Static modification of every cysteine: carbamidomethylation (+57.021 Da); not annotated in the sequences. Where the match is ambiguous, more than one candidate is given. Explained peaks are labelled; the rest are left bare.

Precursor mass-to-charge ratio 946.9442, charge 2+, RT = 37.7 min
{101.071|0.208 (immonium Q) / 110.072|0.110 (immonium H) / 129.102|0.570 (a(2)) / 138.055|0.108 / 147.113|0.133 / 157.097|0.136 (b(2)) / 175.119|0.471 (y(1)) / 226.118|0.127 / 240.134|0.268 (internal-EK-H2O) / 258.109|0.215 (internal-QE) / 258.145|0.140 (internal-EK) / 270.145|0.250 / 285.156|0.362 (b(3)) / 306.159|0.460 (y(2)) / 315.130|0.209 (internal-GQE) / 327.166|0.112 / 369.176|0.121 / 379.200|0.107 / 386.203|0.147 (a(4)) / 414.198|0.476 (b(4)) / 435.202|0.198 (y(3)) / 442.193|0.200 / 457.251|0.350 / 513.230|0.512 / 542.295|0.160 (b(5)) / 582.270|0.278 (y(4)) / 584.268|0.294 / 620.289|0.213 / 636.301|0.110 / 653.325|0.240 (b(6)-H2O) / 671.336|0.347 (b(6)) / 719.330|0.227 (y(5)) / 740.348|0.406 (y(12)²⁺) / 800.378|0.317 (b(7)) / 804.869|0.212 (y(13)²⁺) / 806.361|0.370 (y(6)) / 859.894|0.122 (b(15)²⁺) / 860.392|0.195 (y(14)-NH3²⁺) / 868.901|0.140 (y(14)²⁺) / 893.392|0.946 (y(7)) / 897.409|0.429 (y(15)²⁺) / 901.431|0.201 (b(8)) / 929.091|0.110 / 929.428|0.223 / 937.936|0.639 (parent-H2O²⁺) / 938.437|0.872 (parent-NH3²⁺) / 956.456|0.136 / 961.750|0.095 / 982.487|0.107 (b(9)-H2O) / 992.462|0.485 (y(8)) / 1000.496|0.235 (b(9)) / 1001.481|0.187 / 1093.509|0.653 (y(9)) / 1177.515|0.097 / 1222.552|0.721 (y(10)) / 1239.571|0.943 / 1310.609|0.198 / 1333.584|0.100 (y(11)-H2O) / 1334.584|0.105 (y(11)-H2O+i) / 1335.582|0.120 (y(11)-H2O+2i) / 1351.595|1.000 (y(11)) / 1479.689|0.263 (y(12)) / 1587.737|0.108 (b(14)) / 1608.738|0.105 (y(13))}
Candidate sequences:
1. VGQEKEETVSSHFEMR 99%
PTMs: none; Molecular formula: C79H125N23O29S; Theoretical neutral mass: 1891.8734 Da; Intensity explained: 75%; Backbone bonds with an ion: 15 of 15; Observed mass: 1891.874 Da; Order not fixed by the main ion series: none

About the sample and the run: Material from Homo sapiens was analysed. Experimental condition: material: bladder tissue; method: LC-MS/MS, Q Exactive HF. Cleaved with trypsin. The fragments were produced by HCD.